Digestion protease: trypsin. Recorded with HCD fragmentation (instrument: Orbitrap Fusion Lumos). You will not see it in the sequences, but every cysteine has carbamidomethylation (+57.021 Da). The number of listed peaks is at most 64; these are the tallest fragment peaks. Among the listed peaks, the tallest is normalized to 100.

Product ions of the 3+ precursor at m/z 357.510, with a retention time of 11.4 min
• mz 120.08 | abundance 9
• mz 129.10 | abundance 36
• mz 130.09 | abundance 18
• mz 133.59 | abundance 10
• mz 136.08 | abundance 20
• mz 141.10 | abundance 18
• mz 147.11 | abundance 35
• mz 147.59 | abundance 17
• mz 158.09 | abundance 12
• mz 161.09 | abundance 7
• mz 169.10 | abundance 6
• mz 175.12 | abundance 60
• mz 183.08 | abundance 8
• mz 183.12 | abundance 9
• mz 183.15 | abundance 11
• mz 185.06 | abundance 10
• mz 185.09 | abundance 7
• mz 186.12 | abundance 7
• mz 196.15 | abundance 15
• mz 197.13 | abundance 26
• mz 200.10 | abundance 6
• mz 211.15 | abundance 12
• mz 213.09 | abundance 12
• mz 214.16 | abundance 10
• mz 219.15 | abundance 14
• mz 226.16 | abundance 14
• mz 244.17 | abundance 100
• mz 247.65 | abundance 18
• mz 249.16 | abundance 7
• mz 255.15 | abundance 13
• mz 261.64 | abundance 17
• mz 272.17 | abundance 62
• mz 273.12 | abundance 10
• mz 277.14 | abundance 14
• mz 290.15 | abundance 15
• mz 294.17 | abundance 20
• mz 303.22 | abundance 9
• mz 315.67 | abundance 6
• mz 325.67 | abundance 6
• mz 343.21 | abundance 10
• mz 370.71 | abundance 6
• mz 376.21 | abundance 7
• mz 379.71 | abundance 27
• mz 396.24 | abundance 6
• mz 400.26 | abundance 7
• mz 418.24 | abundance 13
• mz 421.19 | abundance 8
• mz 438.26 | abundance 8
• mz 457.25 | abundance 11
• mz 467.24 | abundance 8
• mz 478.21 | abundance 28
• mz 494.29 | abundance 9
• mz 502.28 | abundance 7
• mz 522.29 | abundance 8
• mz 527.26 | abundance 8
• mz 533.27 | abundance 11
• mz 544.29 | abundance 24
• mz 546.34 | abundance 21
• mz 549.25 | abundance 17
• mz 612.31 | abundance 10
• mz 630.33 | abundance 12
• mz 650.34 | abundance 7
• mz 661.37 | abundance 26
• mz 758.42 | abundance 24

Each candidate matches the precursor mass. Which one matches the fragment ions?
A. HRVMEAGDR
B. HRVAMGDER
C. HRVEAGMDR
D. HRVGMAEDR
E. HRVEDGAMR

C fits best.

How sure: firm, 99%
Interpreted peaks: b2^2 147.59, y1-NH3 158.09, y1 175.12, b4^2 261.64, y2-NH3 273.12, b2-NH3 277.14, y2 290.15, b2 294.17, b6^2 325.67, b3-NH3 376.21, y3 421.19, y8^2 467.24, y4 478.21, a4 494.29, b4 522.29, y5 549.25, b6 650.34